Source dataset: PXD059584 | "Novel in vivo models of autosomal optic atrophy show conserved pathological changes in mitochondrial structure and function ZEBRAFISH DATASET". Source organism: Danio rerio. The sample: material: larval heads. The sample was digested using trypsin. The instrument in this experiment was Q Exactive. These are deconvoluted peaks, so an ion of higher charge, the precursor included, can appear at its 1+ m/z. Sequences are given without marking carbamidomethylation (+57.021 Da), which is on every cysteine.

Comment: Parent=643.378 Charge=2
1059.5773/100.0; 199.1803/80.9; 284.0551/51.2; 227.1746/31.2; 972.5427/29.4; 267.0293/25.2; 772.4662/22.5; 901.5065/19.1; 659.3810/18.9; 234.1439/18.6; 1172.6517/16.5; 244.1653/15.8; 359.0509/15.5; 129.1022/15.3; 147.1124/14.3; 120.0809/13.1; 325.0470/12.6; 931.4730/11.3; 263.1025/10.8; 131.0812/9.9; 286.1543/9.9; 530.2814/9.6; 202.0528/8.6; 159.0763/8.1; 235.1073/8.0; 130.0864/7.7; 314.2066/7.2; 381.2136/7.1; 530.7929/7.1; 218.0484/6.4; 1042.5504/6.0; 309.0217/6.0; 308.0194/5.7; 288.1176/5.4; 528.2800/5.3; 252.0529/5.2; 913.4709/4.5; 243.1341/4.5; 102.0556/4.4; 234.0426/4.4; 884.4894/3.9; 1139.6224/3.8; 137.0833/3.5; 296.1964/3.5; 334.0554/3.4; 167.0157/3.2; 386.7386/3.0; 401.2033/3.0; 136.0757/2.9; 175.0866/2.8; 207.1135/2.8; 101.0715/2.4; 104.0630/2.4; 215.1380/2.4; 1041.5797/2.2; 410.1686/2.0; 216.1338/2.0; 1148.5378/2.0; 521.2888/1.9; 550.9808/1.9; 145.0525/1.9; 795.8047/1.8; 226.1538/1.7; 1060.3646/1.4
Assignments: [(101.0715, "immonium Q"), (102.0556, "immonium E"), (129.1022, "y1-H2O"), (130.0864, "y1-NH3"), (131.0812, "int. SA-CO"), (147.1124, "y1"), (159.0763, "int. SA"), (199.1803, "a2"), (215.1380, "int. EI-CO"), (227.1746, "b2"), (243.1341, "int. EI"), (288.1176, "int. SAE"), (296.1964, "b3-H2O"), (314.2066, "b3"), (386.7386, "y6²⁺"), (401.2033, "int. LSAE"), (521.2888, "y9-H2O²⁺"), (659.3810, "y5"), (772.4662, "y6"), (901.5065, "y7"), (972.5427, "y8"), (1042.5504, "y9-NH3"), (1059.5773, "y9"), (1172.6517, "y10")]
Ranked matches:
#1 LLSAEIERVQK (very strong, 99%)
Molecular formula: C56H100N16O18
Theoretical neutral mass: 1284.7402 Da
Bonds covered: 7 of 10
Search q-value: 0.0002
Measured neutral mass: 1284.741 Da